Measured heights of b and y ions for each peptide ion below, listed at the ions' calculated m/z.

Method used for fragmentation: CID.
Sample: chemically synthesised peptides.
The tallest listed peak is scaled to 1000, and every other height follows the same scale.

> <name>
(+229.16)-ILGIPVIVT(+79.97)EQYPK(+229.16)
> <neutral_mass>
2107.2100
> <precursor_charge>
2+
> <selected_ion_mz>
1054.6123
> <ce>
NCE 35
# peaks
343.254 / 140 [b1]
376.276 / 170 [y1]
456.338 / 200 [b2]
473.328 / 440 [y2]
513.360 / 440 [b3]
626.444 / 1000 [b4]
636.392 / 140 [y3]
643.833 / 20 [y8 2+]
693.368 / 60 [y9 2+]
723.497 / 30 [b5]
741.894 / 50 [y10 2+]
764.450 / 110 [y4]
798.436 / 30 [y11 2+]
822.565 / 180 [b6]
826.947 / 40 [y12 2+]
883.489 / 90 [y13 2+]
893.493 / 340 [y5]
935.649 / 200 [b7]
1034.718 / 120 [b8]
1074.507 / 40 [y6]
1173.575 / 70 [y7]
1215.732 / 20 [b9]
1286.660 / 70 [y8]
1344.774 / 50 [b10]
1385.728 / 340 [y9]
1472.833 / 80 [b11]
1482.781 / 430 [y10]
1595.865 / 10 [y11]
1635.896 / 200 [b12]
1652.886 / 60 [y12]
1732.949 / 50 [b13]
1765.970 / 70 [y13]

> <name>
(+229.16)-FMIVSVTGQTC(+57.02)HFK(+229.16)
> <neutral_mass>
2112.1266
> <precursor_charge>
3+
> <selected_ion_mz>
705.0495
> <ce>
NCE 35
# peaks
330.705 / 280 [y3 2+]
376.276 / 1000 [y1]
377.239 / 360 [b1]
410.720 / 80 [y4 2+]
461.244 / 120 [y5 2+]
508.279 / 200 [b2]
523.344 / 960 [y2]
525.274 / 80 [y6 2+]
553.784 / 280 [y7 2+]
604.308 / 360 [y8 2+]
621.363 / 280 [b3]
653.842 / 200 [y9 2+]
660.403 / 640 [y3]
697.358 / 240 [y10 2+]
720.432 / 400 [b4]
746.893 / 280 [y11 2+]
795.902 / 160 [b12 2+]
803.435 / 160 [y12 2+]
807.464 / 280 [b5]
820.434 / 440 [y4]
869.436 / 920 [b13 2+]
906.532 / 160 [b6]
921.481 / 240 [y5]
1007.580 / 200 [b7]
1049.540 / 40 [y6]
1064.601 / 80 [b8]
1106.561 / 120 [y7]
1192.660 / 80 [b9]
1207.609 / 80 [y8]
1293.707 / 80 [b10]

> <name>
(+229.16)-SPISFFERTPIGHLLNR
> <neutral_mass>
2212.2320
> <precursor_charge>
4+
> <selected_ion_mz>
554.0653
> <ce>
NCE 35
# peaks
175.119 / 30 [y1]
289.162 / 40 [y2]
317.202 / 60 [b1]
326.698 / 120 [y5 2+]
355.209 / 50 [y6 2+]
392.904 / 30 [y10 3+]
402.246 / 340 [y3]
411.751 / 10 [y7 2+]
414.255 / 10 [b2]
460.277 / 20 [y8 2+]
484.941 / 60 [y12 3+]
510.801 / 50 [y9 2+]
515.330 / 480 [y4]
527.339 / 170 [b3]
533.963 / 140 [y13 3+]
562.974 / 10 [y14 3+]
566.977 / 340 [b13 3+]
588.852 / 50 [y10 2+]
597.329 / 70 [b8 2+]
604.672 / 130 [b14 3+]
614.371 / 130 [b4]
633.020 / 40 [y16 3+]
642.366 / 40 [b15 3+]
647.853 / 200 [b9 2+]
652.389 / 50 [y5]
653.373 / 130 [y11 2+]
680.381 / 50 [b16 3+]
696.380 / 30 [b10 2+]
709.410 / 150 [y6]
726.907 / 250 [y12 2+]
752.922 / 330 [b11 2+]
761.440 / 80 [b5]
781.432 / 1000 [b12 2+]
800.441 / 130 [y13 2+]
822.494 / 20 [y7]
843.957 / 160 [y14 2+]
849.962 / 130 [b13 2+]
919.547 / 10 [y8]
949.026 / 10 [y16 2+]
1037.551 / 10 [b7]

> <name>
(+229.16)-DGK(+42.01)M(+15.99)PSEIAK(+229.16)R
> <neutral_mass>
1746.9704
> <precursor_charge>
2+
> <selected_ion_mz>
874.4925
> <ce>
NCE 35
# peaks
345.197 / 150 [b1]
402.219 / 20 [b2]
515.316 / 20 [y7 2+]
516.747 / 10 [b7 2+]
532.377 / 20 [y2]
572.324 / 140 [b3]
573.289 / 30 [b8 2+]
588.834 / 10 [y8 2+]
603.414 / 50 [y3]
702.398 / 1000 [y10 2+]
716.498 / 150 [y4]
719.360 / 100 [b4]
787.437 / 40 [b10 2+]
816.412 / 20 [b5]
845.541 / 120 [y5]
932.573 / 10 [y6]
1029.625 / 260 [y7]
1032.487 / 70 [b7]
1145.571 / 20 [b8]
1176.661 / 50 [y8]
1216.608 / 10 [b9]
1346.766 / 10 [y9]
1403.788 / 120 [y10]
1573.866 / 50 [b10]

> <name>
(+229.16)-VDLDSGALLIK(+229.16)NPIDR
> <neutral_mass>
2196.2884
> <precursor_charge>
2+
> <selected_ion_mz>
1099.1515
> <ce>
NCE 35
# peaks
329.239 / 107 [b1]
444.266 / 322 [b2]
500.283 / 36 [y4]
557.350 / 107 [b3]
614.326 / 179 [y5]
655.922 / 107 [y9 2+]
672.377 / 893 [b4]
691.440 / 36 [y10 2+]
719.951 / 71 [y11 2+]
759.409 / 107 [b5]
763.467 / 714 [y12 2+]
792.492 / 143 [b11 2+]
816.430 / 179 [b6]
820.980 / 107 [y13 2+]
849.514 / 214 [b12 2+]
877.522 / 500 [y14 2+]
887.467 / 393 [b7]
898.040 / 107 [b13 2+]
935.036 / 322 [y15 2+]
954.582 / 393 [b14 2+]
971.584 / 250 [y6]
1000.551 / 393 [b8]
1012.096 / 1000 [b15 2+]
1084.668 / 393 [y7]
1113.635 / 250 [b9]
1197.752 / 250 [y8]
1226.719 / 179 [b10]
1310.836 / 179 [y9]
1381.873 / 179 [y10]
1438.894 / 179 [y11]
1525.926 / 964 [y12]
1583.977 / 250 [b11]
1640.953 / 214 [y13]
1698.020 / 214 [b12]
1754.037 / 250 [y14]
1869.064 / 179 [y15]
1908.157 / 71 [b14]

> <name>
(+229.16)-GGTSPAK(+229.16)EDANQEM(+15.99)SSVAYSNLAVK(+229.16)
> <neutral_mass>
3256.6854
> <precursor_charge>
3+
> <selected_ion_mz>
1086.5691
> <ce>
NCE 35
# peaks
376.276 / 154 [y1]
475.344 / 115 [y2]
529.324 / 38 [b7 2+]
532.293 / 38 [b4]
546.381 / 115 [y3]
593.845 / 77 [b8 2+]
651.359 / 539 [b9 2+]
659.465 / 77 [y4]
686.877 / 77 [b10 2+]
743.899 / 115 [b11 2+]
773.508 / 77 [y5]
807.928 / 115 [b12 2+]
822.429 / 38 [y13 2+]
860.540 / 346 [y6]
872.449 / 269 [b13 2+]
943.480 / 38 [y15 2+]
945.967 / 154 [b14 2+]
978.999 / 231 [y16 2+]
989.483 / 115 [b15 2+]
1023.604 / 461 [y7]
1032.999 / 1000 [b16 2+]
1036.512 / 269 [y17 2+]
1057.641 / 115 [b7]
1094.641 / 308 [y8]
1118.052 / 385 [b18 2+]
1186.683 / 38 [b8]
1193.709 / 154 [y9]
1199.583 / 308 [b19 2+]
1243.099 / 115 [b20 2+]
1279.662 / 38 [y19 2+]
1280.741 / 115 [y10]
1300.121 / 115 [b21 2+]
1301.710 / 115 [b9]
1356.663 / 192 [b22 2+]
1367.773 / 77 [y11]
1372.747 / 38 [b10]
1392.182 / 154 [b23 2+]
1441.716 / 308 [b24 2+]
1486.790 / 77 [b11]
1514.809 / 154 [y12]
1956.990 / 77 [y16]

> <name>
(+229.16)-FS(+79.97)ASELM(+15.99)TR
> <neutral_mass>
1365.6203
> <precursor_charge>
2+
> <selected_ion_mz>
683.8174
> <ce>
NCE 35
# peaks
276.167 / 50 [y2]
333.168 / 10 [y5 2+]
376.684 / 210 [y6 2+]
377.239 / 230 [b1]
412.203 / 10 [y7 2+]
423.202 / 80 [y3]
536.286 / 540 [y4]
544.237 / 290 [b2]
615.274 / 180 [b3]
665.329 / 500 [y5]
702.306 / 30 [b4]
752.361 / 290 [y6]
823.398 / 1000 [y7]
831.349 / 220 [b5]
944.433 / 130 [b6]
990.396 / 120 [y8]
1091.468 / 70 [b7]
1192.516 / 40 [b8]

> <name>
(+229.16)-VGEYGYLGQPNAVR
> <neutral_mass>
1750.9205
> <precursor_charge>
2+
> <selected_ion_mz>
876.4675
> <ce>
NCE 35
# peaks
274.187 / 30 [y2]
329.239 / 310 [b1]
345.224 / 190 [y3]
371.204 / 30 [y7 2+]
386.260 / 140 [b2]
427.746 / 80 [y8 2+]
459.267 / 50 [y4]
509.277 / 20 [y9 2+]
515.303 / 740 [b3]
537.788 / 70 [y10 2+]
556.320 / 490 [y5]
619.320 / 70 [y11 2+]
678.366 / 500 [b4]
684.379 / 170 [y6]
712.352 / 120 [y13 2+]
735.387 / 400 [b5]
741.400 / 600 [y7]
854.484 / 740 [y8]
898.451 / 520 [b6]
1011.535 / 450 [b7]
1017.548 / 150 [y9]
1068.556 / 210 [b8]
1074.569 / 600 [y10]
1196.615 / 1000 [b9]
1237.632 / 590 [y11]
1293.668 / 110 [b10]
1366.675 / 70 [y12]
1407.711 / 90 [b11]
1423.696 / 610 [y13]
1478.748 / 100 [b12]
1577.816 / 220 [b13]

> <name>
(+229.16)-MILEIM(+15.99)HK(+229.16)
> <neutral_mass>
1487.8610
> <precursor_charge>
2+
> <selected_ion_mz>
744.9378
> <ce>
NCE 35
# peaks
361.211 / 500 [b1]
376.276 / 750 [y1]
474.295 / 500 [b2]
513.335 / 500 [y2]
587.379 / 500 [b3]
660.370 / 250 [y3]
716.421 / 1000 [b4]
773.454 / 250 [y4]
829.505 / 750 [b5]
902.497 / 250 [y5]
1015.581 / 500 [y6]

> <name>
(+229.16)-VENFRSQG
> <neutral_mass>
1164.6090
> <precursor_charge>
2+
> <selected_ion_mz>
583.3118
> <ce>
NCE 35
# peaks
204.098 / 20 [y2]
291.130 / 50 [y3]
329.239 / 310 [b1]
354.675 / 40 [y6 2+]
438.250 / 1000 [b5 2+]
447.231 / 190 [y4]
458.281 / 610 [b2]
481.766 / 240 [b6 2+]
545.796 / 950 [b7 2+]
572.324 / 460 [b3]
594.299 / 110 [y5]
708.342 / 580 [y6]
719.393 / 390 [b4]
837.385 / 630 [y7]
875.494 / 20 [b5]

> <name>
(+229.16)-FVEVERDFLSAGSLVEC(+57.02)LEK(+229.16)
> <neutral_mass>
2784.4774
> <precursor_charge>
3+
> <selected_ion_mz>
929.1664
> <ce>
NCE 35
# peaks
376.276 / 310 [y1]
377.239 / 180 [b1]
389.720 / 50 [y4 2+]
476.307 / 120 [b2]
495.285 / 30 [b6 2+]
505.318 / 430 [y2]
552.798 / 520 [b7 2+]
603.834 / 40 [y8 2+]
605.350 / 140 [b3]
618.402 / 220 [y3]
626.332 / 60 [b8 2+]
632.344 / 10 [y9 2+]
682.874 / 100 [b9 2+]
704.418 / 110 [b4]
711.379 / 30 [y11 2+]
726.390 / 230 [b10 2+]
761.909 / 150 [b11 2+]
767.921 / 20 [y12 2+]
778.433 / 560 [y4]
790.420 / 220 [b12 2+]
833.461 / 490 [b5]
841.455 / 30 [y13 2+]
890.478 / 900 [b14 2+]
898.969 / 280 [y14 2+]
907.476 / 1000 [y5]
940.012 / 230 [b15 2+]
977.019 / 210 [y15 2+]
1004.533 / 740 [b16 2+]
1006.544 / 480 [y6]
1091.075 / 270 [y17 2+]
1104.589 / 90 [b7]
1119.628 / 130 [y7]
1141.090 / 260 [b18 2+]
1155.596 / 110 [y18 2+]
1205.612 / 680 [b19 2+]
1206.660 / 420 [y8]
1251.657 / 50 [b8]
1263.682 / 180 [y9]
1334.719 / 70 [y10]
1364.741 / 40 [b9]
1421.751 / 170 [y11]
1451.773 / 70 [b10]
1522.810 / 40 [b11]
1534.835 / 30 [y12]
1579.832 / 50 [b12]
1666.864 / 20 [b13]
1681.903 / 60 [y13]
1779.948 / 40 [b14]
1879.016 / 40 [b15]

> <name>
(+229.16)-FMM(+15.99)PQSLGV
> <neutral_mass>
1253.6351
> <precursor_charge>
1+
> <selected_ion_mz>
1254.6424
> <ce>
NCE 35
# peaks
377.239 / 60 [b1]
508.279 / 220 [b2]
600.335 / 130 [y6]
655.315 / 480 [b3]
747.371 / 30 [y7]
752.367 / 10 [b4]
878.411 / 20 [y8]
880.426 / 200 [b5]
967.458 / 300 [b6]
1080.542 / 1000 [b7]
1137.563 / 300 [b8]

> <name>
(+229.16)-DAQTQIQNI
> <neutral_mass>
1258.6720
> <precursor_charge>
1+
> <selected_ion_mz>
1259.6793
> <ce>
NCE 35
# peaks
416.234 / 60 [b2]
544.293 / 220 [b3]
645.341 / 160 [b4]
773.399 / 780 [b5]
886.483 / 1000 [b6]
915.489 / 40 [y8]
1014.542 / 830 [b7]
1128.585 / 700 [b8]